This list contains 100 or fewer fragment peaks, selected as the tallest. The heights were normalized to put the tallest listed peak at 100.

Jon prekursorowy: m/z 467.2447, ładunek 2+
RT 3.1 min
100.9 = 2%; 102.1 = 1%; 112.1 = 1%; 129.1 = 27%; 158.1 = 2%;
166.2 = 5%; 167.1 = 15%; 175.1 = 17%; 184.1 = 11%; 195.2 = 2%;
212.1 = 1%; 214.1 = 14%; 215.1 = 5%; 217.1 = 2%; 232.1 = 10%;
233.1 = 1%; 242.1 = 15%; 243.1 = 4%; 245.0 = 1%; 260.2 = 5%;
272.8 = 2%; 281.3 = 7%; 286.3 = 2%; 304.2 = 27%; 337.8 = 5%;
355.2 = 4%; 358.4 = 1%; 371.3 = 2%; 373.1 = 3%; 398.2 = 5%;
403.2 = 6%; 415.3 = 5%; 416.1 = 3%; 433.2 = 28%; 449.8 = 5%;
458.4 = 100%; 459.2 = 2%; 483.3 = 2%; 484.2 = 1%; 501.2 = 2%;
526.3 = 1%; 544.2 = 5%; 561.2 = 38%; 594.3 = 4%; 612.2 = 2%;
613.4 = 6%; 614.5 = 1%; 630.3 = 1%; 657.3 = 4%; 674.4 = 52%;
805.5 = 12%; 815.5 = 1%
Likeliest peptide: QMLKEER (99%)
Modified residues: none | Chemical formula: C38H68N12O13S | Error: -0.1 ppm | Matched intensity: 72% | Bonds covered: 6 of 6 | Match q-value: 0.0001 | Precursor neutral mass: 932.475 Da
Fragment ions:
y1 175.1
a2 232.1
b2-H2O 242.1
b2 260.2
y4 2+ 281.3
y2 304.2
y5 2+ 337.8
b3-H2O 355.2
b3 373.1
y6 2+ 403.2
y3-H2O 415.3
y3 433.2
p-H2O 2+ 458.4
y4-NH3 544.2
y4 561.2
b5-NH3 613.4
b5-NH3 isotope 614.5
y5 674.4
y6 805.5

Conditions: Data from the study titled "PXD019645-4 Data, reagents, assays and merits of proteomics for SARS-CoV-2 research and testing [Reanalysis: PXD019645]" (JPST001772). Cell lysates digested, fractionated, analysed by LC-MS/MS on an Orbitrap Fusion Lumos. Proteolysis: trypsin. Which instrument? Orbitrap Fusion Lumos. Fragments were measured at unit resolution, so match them within 0.5 m/z.